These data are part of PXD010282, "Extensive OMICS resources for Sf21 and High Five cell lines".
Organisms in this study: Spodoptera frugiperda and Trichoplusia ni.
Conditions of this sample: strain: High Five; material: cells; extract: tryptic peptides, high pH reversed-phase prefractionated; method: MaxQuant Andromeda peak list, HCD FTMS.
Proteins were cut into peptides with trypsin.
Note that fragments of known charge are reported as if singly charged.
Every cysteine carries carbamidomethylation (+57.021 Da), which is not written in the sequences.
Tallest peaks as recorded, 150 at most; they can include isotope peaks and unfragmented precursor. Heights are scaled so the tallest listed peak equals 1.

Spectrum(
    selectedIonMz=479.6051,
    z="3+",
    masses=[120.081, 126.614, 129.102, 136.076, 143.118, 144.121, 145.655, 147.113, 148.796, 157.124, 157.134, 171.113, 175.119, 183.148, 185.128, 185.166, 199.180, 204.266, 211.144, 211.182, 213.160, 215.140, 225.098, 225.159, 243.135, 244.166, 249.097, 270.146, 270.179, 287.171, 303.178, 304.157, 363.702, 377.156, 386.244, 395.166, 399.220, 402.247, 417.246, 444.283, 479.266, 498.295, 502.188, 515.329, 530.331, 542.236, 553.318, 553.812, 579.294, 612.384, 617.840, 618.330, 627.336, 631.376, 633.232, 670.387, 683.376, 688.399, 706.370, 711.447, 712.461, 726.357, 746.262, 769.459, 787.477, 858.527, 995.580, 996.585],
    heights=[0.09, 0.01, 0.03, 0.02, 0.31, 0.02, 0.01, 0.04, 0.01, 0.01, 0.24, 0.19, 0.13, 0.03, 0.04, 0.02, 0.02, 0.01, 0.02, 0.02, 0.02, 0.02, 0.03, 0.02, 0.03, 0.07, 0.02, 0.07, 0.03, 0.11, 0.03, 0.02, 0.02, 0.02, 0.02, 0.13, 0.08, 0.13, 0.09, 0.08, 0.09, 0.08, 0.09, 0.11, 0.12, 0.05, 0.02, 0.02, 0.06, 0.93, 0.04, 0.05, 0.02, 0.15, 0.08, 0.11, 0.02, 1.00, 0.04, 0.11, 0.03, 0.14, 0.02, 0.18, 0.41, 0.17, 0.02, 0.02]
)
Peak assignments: [(120.081, "immonium F"), (157.134, "a2"), (175.119, "y1"), (185.128, "b2"), (303.178, "y2"), (377.156, "int(EQH-H2O)"), (395.166, "int(EQH)"), (402.247, "y3"), (498.295, "y8^2"), (515.329, "y4"), (542.236, "int(EQHF)"), (553.812, "y9-NH3^2"), (579.294, "b5"), (612.384, "y5"), (617.840, "y10-H2O^2"), (618.330, "y10-NH3^2"), (683.376, "y11^2"), (711.447, "y6"), (726.357, "b6"), (858.527, "y7"), (995.580, "y8"), (996.585, "y8 13C")]
Best hit: ALEQHFVPLVQR
Estimated confidence: 99%
Modified residues: none; Formula: C66H105N19O17; Precursor error: -0.1 ppm; Share of listed intensity explained: 41%; Bond coverage: 10 of 11; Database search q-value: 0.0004; Neutral mass: 1435.793 Da; Termini: one end was not made by the enzyme